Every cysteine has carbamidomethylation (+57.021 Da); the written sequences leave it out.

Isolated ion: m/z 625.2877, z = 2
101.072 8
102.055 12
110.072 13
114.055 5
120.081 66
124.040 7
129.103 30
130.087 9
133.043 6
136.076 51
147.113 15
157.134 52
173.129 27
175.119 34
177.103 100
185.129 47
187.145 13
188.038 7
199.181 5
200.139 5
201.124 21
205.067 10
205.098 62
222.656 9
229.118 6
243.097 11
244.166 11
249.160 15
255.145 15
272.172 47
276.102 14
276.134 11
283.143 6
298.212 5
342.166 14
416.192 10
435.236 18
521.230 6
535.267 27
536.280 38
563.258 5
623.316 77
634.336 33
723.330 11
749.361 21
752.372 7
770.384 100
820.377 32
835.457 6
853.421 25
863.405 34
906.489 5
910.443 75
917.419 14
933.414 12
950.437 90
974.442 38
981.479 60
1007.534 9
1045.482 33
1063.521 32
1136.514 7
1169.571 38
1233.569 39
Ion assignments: y1 +R 175.119, y2 +P 272.172, y3 +Y 435.236, y4 +T 536.280, y5 +S 623.316, y6 +F 770.384, y7 +M[+15.9949] 917.419, y8 +G 974.442, y9 +A 1045.482, b2 +GF 205.098, b3 +A 276.134, y2-NH3 255.145, y6-H2O 752.372, y7-CH4SO 853.421, y8-CH4SO 910.443, y9-CH4SO 981.479, b5-CH4SO 416.192, b6-CH4SO 563.258, a2 177.103, int(AGM[+15.9949]) 276.102, imm F 120.081, imm Y 136.076
Best hit: GFAGM[+15.9949]FSTYPR
Estimated confidence: secure
Competing matches: none
Modified residues: oxidation on M5 | Precursor mass error: +0.9 ppm | From protein: Aquaglyceroporin-1 (AQP1, Q6ZXT4) | Location: 198-208 | Taxon: Trypanosoma brucei | Neutral mass: 1248.561 Da | Order not fixed by the main ion series: G1-F2

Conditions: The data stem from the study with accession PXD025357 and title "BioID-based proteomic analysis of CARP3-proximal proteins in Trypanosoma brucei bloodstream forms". The biological material was derived from Trypanosoma brucei. Conditions of this sample: material: cells; time: bloodstream form. Digested with trypsin. Mass spectrometer used: Q Exactive. Multiply charged fragments may be listed at their singly charged m/z, since the data were charge-deconvoluted.